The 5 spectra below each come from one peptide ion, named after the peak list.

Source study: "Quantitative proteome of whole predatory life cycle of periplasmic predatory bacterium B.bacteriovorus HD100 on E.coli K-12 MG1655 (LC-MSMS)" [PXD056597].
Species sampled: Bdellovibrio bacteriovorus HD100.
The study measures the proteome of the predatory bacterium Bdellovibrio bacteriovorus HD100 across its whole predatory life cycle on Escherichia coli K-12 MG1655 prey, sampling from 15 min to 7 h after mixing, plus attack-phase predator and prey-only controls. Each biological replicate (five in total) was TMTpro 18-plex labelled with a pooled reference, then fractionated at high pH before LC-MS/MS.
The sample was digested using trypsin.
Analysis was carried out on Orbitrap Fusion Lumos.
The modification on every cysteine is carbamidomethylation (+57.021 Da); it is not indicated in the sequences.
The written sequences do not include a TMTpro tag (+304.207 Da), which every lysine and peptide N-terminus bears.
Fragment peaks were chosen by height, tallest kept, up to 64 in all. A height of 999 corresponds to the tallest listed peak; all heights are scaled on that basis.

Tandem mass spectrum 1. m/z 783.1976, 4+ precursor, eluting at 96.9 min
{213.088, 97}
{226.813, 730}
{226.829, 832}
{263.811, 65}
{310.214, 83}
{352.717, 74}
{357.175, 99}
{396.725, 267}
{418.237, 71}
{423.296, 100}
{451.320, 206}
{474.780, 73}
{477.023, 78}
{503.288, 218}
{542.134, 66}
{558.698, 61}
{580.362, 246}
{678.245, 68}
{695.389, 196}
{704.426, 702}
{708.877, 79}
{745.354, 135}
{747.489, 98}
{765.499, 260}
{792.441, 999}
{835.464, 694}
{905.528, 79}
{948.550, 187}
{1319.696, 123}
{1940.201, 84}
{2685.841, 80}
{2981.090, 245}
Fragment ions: int. PD = 213.088 | int. PVI = 310.214 | int. LGAD = 357.175 | y4²⁺ = 396.725 | int. PVIL = 423.296 | y1 = 451.320 | y2 = 580.362 | y3 = 695.389 | b5 = 704.426 | y4 = 792.441 | b6 = 835.464 | y5 = 905.528 | b7 = 948.550 | b11 = 1319.696
Proposed sequence: IASGAMLGADQPVILQLLEIPDEK
Estimated probability: 90%
Alternative assignments: none found
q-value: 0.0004; Measured neutral mass: 3128.761 Da

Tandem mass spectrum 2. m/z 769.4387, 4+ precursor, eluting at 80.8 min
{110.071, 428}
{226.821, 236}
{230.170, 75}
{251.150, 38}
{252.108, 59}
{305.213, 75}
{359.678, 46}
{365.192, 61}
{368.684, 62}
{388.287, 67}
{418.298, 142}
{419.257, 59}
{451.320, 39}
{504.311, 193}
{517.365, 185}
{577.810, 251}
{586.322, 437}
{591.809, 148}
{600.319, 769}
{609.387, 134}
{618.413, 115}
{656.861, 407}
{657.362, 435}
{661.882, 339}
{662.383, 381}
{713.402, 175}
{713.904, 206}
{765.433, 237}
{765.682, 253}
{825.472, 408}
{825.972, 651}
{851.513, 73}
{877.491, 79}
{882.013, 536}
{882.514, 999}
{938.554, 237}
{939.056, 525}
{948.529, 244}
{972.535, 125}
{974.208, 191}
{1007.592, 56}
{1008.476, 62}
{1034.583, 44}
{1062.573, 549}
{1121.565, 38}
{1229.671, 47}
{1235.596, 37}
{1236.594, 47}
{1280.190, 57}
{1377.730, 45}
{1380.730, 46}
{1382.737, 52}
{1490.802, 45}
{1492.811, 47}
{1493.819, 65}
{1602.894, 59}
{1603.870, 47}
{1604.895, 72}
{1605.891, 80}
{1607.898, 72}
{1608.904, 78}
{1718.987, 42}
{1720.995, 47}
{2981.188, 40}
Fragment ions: imm. H = 110.071 | int. HL = 251.150 | int. NH = 252.108 | tag ion = 305.213 | int. NHL = 365.192 | b1 = 418.298 | y1 = 451.320 | y6²⁺ = 504.311 | b2 = 517.365 | b9-NH3²⁺ = 591.809 | b9²⁺ = 600.319 | y3 = 609.387 | b3 = 618.413 | b10²⁺ = 656.861 | b10²⁺+i = 657.362 | y9²⁺ = 661.882 | y9²⁺+i = 662.383 | b11²⁺ = 713.402 | b11²⁺+i = 713.904 | y12²⁺ = 825.472 | y12²⁺+i = 825.972 | y5 = 851.513 | y13²⁺ = 882.013 | y13²⁺+i = 882.514 | y14²⁺ = 938.554 | y14²⁺+i = 939.056 | b7 = 948.529 | a8 = 1034.583 | b8 = 1062.573
Proposed sequence: LVTGGTDNHLILVDLSDREITGK
Estimated probability: 99%
Alternative assignments: none found
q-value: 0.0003; Measured neutral mass: 3073.726 Da

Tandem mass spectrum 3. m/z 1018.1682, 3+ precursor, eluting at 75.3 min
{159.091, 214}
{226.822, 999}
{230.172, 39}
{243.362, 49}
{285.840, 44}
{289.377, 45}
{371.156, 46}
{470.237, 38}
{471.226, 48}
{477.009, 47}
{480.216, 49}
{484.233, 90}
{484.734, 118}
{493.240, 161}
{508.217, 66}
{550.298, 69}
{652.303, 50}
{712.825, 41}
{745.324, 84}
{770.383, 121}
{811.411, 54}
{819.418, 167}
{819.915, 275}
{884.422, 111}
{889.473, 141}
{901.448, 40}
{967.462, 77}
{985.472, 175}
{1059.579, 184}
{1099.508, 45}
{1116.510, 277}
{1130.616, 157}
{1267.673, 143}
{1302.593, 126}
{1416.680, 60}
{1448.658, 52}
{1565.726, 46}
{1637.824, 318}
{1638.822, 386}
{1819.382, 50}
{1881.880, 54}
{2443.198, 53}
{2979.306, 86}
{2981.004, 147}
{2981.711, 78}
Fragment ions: imm. W = 159.091 | int. PGTD = 371.156 | int. PGTDH = 508.217 | b2 = 550.298 | b4 = 770.383 | y16²⁺ = 819.418 | y16²⁺+i = 819.915 | b5 = 884.422 | y8 = 889.473 | b6-H2O = 967.462 | b6 = 985.472 | y10 = 1059.579 | b7 = 1116.510 | y11 = 1130.616 | y12 = 1267.673 | b8 = 1302.593 | y16 = 1637.824 | y16+i = 1638.822
Proposed sequence: MNGYNTMWLPGTDHAGIATQSVVER
Estimated probability: 90%
Alternative assignments: none found
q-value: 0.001; Measured neutral mass: 3051.483 Da

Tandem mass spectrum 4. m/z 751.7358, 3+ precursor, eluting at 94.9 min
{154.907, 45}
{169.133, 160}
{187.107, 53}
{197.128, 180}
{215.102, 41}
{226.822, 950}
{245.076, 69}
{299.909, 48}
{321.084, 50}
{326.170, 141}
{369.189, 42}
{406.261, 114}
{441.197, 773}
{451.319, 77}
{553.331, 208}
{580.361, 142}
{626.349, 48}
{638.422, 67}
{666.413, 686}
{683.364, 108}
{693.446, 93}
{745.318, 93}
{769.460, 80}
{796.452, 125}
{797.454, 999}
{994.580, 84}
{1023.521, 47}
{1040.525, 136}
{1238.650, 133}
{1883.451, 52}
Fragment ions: b1 = 406.261 | y1 = 451.319 | y2 = 580.361 | b3 = 626.349 | b4 = 683.364 | y3 = 693.446 | b5 = 796.452 | b7 = 1040.525
Proposed sequence: TGYGLEDLFEMIEK
Estimated probability: 90%
Alternative assignments: none found
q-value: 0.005; Measured neutral mass: 2252.186 Da

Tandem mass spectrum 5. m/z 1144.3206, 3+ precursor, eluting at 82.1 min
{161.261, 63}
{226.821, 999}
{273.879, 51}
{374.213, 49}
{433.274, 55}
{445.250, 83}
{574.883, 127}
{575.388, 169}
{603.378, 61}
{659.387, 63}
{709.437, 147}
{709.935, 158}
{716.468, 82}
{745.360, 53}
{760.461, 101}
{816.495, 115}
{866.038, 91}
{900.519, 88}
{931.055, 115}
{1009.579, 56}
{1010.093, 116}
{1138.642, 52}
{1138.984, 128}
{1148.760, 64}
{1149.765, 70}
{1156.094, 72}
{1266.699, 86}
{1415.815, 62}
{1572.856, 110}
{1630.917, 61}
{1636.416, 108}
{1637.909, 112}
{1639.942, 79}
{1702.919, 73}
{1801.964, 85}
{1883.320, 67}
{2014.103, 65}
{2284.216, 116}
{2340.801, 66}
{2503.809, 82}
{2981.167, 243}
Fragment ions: y3 = 374.213 | b1 = 433.274 | y4 = 445.250 | b5²⁺ = 574.883 | a3 = 575.388 | b3 = 603.378 | y6 = 659.387 | b8²⁺ = 709.437 | b8²⁺+i = 709.935 | b4 = 716.468 | b10²⁺ = 816.495 | b11²⁺ = 866.038 | y9 = 900.519 | b14²⁺ = 1009.579 | parent-NH3³⁺ = 1138.642 | parent-NH3³⁺+i = 1138.984 | b5 = 1148.760 | b5+i = 1149.765 | y21 = 2014.103
Proposed sequence: QGLLKPGDTIVEGTAGNTGIGLATLAAQR
Estimated probability: 90%
Alternative assignments: none found
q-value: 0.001; Measured neutral mass: 3429.940 Da